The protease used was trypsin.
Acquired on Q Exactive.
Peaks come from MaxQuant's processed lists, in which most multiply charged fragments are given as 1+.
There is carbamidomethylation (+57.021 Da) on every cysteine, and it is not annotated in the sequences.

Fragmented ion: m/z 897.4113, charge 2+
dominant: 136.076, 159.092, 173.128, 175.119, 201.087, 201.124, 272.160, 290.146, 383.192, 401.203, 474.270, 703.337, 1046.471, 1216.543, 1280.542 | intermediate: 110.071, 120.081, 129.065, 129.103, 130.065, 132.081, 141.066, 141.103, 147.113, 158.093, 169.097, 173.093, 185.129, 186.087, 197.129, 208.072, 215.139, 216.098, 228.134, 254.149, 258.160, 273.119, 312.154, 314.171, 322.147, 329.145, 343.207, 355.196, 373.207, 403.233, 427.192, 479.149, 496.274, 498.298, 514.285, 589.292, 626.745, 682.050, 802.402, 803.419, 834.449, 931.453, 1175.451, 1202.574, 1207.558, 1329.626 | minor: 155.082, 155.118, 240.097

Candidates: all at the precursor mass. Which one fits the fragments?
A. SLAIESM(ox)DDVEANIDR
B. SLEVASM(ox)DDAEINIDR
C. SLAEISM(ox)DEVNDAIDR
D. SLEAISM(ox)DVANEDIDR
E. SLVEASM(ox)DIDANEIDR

C, that is, SLAEISM(ox)DEVNDAIDR. Matching the b and y ions to the spectrum gives 9 for A, 4 for B, 14 for C, 9 for D and 4 for E.

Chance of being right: 0.99
Peak annotations:
158.093 → y1-NH3
173.093 → AE-CO internal
173.128 → a2
175.119 → y1
185.129 → LA internal
201.087 → AE internal
201.124 → b2
254.149 → b3-H2O
272.160 → b3
273.119 → y2-NH3
290.146 → y2
314.171 → LAE internal
329.145 → VND internal
373.207 → a4
383.192 → b4-H2O
401.203 → b4
403.233 → y3
474.270 → y4
496.274 → b5-H2O
514.285 → b5
589.292 → y5
703.337 → y6
802.402 → y7
931.453 → y8
1046.471 → y9
1216.543 → y11-CH4SO
1280.542 → y11
1329.626 → y12-CH4SO